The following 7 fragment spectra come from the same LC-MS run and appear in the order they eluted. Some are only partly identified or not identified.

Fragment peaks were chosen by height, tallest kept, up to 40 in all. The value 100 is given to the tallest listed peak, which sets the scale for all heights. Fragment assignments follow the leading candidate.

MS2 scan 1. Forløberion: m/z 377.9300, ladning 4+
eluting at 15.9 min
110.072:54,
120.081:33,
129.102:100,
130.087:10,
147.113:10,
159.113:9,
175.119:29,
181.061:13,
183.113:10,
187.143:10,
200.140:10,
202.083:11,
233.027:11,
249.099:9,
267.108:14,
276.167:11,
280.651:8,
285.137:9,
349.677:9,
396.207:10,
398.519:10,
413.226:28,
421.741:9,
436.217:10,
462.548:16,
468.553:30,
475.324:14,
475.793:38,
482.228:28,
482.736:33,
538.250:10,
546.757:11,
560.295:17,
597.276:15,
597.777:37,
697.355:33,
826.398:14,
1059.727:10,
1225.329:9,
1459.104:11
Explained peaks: y1 at 175.119, y2 at 276.167, y3 at 413.226, y4 at 560.295, y4^2 at 280.651, y5 at 697.355, y6 at 826.398, y7^2 at 482.228, y8^2 at 546.757, y9^2 at 597.276, y9^3 at 398.519, y10^3 at 436.217, b2 at 202.083, EH-18 internal at 249.099, EH internal at 267.108, HF internal at 285.137, imm. H at 110.072, imm. F at 120.081, y9^2 13C at 597.777
Suggested sequence: SNLTEHEHFHTR isolated at M+1
How sure: moderate, 80%
Lower-ranked matches: SN[Deamidated]LTEHEHFHTR (very weak, 10%)
The extra dalton could be deamidation or an isotope peak.
Protein: Zinc finger protein OZF (ZNF146, Q15072)

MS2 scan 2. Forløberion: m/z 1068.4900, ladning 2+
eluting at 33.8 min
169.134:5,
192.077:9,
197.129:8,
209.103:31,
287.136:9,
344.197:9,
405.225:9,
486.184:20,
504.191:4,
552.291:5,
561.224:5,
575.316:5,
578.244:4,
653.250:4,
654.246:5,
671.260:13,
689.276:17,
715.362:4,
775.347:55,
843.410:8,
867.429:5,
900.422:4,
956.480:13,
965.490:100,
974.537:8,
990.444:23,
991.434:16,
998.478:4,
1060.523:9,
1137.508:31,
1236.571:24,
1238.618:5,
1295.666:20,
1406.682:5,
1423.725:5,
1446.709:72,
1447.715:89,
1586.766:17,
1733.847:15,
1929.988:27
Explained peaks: y7 at 775.347, y9 at 990.444, y10 at 1137.508, y11 at 1236.571, y13 at 1446.709, b5 at 504.191, b6 at 561.224, b7 at 689.276, b10 at 998.478, b5-18 at 486.184, b7-18 at 671.260, TGQ internal at 287.136, y13 13C at 1447.715
Suggested sequence: EASDTGQPIVFSQPESDEAK isolated at M+1
How sure: strong, 90%
Protein: Iron-sulfur cluster transfer protein NUBPL (NUBPL, Q8TB37) | Order not shown by the fragments: E1-T5, P8-I9, S12-Q13, P14-K20

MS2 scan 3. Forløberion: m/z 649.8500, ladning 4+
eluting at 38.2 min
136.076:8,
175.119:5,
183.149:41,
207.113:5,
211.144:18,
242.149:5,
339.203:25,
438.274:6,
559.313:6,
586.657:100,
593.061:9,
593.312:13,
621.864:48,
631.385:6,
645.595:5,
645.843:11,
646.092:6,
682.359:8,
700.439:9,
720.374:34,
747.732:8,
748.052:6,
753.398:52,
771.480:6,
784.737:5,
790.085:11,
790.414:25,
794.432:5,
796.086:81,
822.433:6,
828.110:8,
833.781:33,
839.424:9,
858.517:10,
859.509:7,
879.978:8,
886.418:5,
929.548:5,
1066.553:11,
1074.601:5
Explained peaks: y1 at 175.119, y14^3 at 586.657, y17^3 at 682.359, y18^3 at 720.374, y19^3 at 753.398, y20^3 at 796.086, y21^3 at 833.781, b2 at 211.144, b3 at 339.203, b4 at 438.274, b8 at 839.424, a2 at 183.149, precursor-17^4 at 645.595, LQ internal at 242.149, imm. Y at 136.076, precursor-17^4 13C at 645.843, precursor-17^4 13C2 at 646.092
Suggested sequence: PLQVNTADHRIYSYVVSRPQPR
How sure: strong, 90%
Precursor error: +1.5 ppm | Protein: FAS-associated factor 2 (FAF2, Q96CS3) | Order not shown by the fragments: T6-D8, H9-P21

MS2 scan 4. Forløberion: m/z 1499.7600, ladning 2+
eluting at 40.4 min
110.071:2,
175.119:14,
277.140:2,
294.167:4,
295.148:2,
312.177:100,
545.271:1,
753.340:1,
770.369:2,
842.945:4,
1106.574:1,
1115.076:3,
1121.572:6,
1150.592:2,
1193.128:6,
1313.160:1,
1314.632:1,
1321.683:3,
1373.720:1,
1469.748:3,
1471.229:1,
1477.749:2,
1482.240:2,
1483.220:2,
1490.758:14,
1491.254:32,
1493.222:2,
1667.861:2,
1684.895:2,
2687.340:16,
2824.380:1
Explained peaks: y1 at 175.119, y2 at 312.177, y10 at 1150.592, y15 at 1684.895, y15^2 at 842.945, y20^2 at 1115.076, y22^2 at 1193.128, y24^2 at 1321.683, b7 at 770.369, b12 at 1314.632, b25 at 2687.340, b26 at 2824.380, y2-18 at 294.167, y2-17 at 295.148, y15-17 at 1667.861, y20-17^2 at 1106.574, y24-17^2 at 1313.160, b7-17 at 753.340, precursor-17^2 at 1491.254, PSVFN internal at 545.271, imm. H at 110.071
Suggested sequence: LNEQEGVPSVFNPPPSRPLQVNTADHR
How sure: strong, 90%
Precursor error: -0.1 ppm | Protein: FAS-associated factor 2 (FAF2, Q96CS3) | Order not shown by the fragments: L1-E3, Q4-E5, G6-V7, P8-N12, P13-R17, P18-D25

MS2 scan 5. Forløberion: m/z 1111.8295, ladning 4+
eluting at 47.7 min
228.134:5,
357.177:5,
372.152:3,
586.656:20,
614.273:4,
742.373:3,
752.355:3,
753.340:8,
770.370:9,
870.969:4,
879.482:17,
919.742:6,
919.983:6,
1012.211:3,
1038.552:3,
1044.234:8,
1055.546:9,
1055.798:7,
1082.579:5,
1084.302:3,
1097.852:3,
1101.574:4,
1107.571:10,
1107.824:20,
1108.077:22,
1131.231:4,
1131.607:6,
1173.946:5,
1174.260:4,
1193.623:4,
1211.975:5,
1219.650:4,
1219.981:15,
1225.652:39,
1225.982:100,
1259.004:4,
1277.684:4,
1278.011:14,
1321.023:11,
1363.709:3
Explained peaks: y14^2 at 879.482, y14^3 at 586.656, y20^2 at 1193.623, y27^3 at 1044.234, y32^3 at 1225.652, y34^3 at 1277.684, b2 at 228.134, b3 at 357.177, b5 at 614.273, b7 at 770.370, y14-17^2 at 870.969, b7-18 at 752.355, b7-17 at 753.340, a7 at 742.373, precursor-17^4 at 1107.571, NEQ internal at 372.152, precursor-17^4 13C at 1107.824, precursor-17^4 13C2 at 1108.077, y32^3 13C at 1225.982, y34^3 13C at 1278.011
Suggested sequence: LNEQEGVPSVFNPPPSRPLQVNTADHRIYSYVVSRPQPR
How sure: weak, 60%

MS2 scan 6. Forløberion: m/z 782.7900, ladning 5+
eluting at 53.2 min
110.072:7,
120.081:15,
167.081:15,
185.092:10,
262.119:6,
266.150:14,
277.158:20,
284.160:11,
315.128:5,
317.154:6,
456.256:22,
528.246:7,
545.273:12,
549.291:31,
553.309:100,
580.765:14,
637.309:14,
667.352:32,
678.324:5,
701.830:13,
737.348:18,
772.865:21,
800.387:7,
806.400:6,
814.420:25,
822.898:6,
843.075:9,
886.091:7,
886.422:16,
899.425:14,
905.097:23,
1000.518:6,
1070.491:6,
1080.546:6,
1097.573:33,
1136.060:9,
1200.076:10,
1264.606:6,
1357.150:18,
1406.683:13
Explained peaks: y4 at 456.256, y5 at 553.309, y5^2 at 277.158, y6 at 667.352, y7 at 814.420, y9 at 1000.518, y10 at 1097.573, y10^2 at 549.291, b9^2 at 580.765, b10^2 at 637.309, b11^2 at 701.830, b12^2 at 737.348, b13^2 at 772.865, b15^2 at 886.422, b20^2 at 1200.076, b20^3 at 800.387, b21^3 at 843.075, b22^3 at 886.091, b23^2 at 1357.150, b23^3 at 905.097, b24^2 at 1406.683, y10-17 at 1080.546, PS-18 internal at 167.081, PS internal at 185.092, FN internal at 262.119, VPS-18 internal at 266.150, VPS internal at 284.160, QEG internal at 315.128, PSVFN internal at 545.273, imm. H at 110.072, imm. F at 120.081
Suggested sequence: HTLEQHNWNIEAAVQDRLNEQEGVPSVFNPPPSR isolated at M+1
How sure: strong, 90%
Protein: FAS-associated factor 2 (FAF2, Q96CS3) | Order not shown by the fragments: H1-N9, V14-Q15, D16-E20, S26-V27, P31-R34

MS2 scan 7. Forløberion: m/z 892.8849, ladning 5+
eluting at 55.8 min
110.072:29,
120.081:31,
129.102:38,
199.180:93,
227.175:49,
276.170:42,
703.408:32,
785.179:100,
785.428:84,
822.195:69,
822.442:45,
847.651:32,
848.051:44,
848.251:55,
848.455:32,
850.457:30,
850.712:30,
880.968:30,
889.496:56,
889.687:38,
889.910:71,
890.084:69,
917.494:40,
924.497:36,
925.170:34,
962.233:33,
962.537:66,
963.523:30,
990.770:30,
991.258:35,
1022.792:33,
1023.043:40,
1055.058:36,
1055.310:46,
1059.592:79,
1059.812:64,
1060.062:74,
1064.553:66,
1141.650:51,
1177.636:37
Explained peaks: y8 at 917.494, y9 at 1064.553, y10 at 1177.636, b2 at 227.175, b23^3 at 924.497, y1-18 at 129.102, a2 at 199.180, imm. H at 110.072, imm. F at 120.081
Suggested sequence: IIFKLPNDSRVERRFHFSQSLTVIHDFLFSLKESPEK
How sure: weak, 60%

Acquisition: The biological material was derived from Homo sapiens. The enzyme used for digestion was trypsin. Dissociation method: HCD.